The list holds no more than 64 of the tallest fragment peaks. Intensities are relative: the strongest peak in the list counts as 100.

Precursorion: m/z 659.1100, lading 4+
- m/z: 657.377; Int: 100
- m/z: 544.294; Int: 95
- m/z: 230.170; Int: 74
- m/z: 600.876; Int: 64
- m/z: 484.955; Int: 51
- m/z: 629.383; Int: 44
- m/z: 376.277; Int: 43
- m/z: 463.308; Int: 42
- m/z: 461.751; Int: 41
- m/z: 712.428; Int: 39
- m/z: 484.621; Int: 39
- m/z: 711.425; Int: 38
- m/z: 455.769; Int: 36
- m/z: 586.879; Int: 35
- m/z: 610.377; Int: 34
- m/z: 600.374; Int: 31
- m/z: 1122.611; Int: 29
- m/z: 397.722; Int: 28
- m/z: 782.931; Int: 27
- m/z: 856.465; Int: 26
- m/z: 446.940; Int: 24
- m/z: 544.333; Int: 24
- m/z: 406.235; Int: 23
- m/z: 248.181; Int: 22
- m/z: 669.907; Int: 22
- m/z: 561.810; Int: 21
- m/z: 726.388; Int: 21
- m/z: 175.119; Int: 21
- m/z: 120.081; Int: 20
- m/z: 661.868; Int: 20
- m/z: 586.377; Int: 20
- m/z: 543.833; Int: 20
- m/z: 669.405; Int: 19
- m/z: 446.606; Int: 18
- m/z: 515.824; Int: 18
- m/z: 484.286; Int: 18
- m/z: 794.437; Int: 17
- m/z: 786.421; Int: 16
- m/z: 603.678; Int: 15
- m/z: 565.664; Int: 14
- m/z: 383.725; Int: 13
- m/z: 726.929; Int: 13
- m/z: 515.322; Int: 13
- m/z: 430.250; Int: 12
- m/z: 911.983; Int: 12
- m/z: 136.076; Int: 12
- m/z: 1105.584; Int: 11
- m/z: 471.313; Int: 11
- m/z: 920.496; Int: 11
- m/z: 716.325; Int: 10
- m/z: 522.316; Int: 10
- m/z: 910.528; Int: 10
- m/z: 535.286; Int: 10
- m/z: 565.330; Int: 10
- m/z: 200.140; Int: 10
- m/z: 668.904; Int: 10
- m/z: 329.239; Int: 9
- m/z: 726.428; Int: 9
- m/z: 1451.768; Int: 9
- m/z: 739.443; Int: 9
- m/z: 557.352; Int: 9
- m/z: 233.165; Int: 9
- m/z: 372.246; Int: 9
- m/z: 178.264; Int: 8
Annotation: 175.119 y1 +R | 910.528 y5 | 455.769 y5 2+ | 1122.611 y7 +PD | 561.810 y7 2+ | 661.868 y9 2+ +SL | 1451.768 y10 +E | 726.388 y10 2+ | 782.931 y11 2+ +I | 856.465 y12 2+ +F | 920.496 y13 2+ +Q | 430.250 b2 +(tmt)-EA | 544.294 b3 +N | 657.377 b4 +I | 794.437 b5 +H | 397.722 b5 2+ | 461.751 b6 2+ +Q | 535.286 b7 2+ +F | 1105.584 y7-NH3 | 911.983 y13-NH3 2+ | 629.383 a4 | 120.081 immonium F | 136.076 immonium Y | 230.170 tag ion
Suggested sequence: (tmt)-EANIHQFIESLPDK(tmt)YNTR
Confidence: 99%
Mods: a TMT 6/10/11-plex tag on the N-terminus and a TMT 6/10/11-plex tag on K14
Theoretical neutral mass: 2632.4015 Da
Explained intensity: 46%
Order taken from the database: E1-A2, S10-L11, P12-D13, K14-T17

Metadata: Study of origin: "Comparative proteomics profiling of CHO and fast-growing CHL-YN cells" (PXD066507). The origin of the sample is Cricetulus griseus. Sample conditions: tmt channels: CHO-K1-IgG cells, CHL-YN-IgG cells, lung tissue (triplicates); fraction: 12. Digestion protease: trypsin. Instrument used: Orbitrap Fusion Lumos. Fragmentation used: HCD.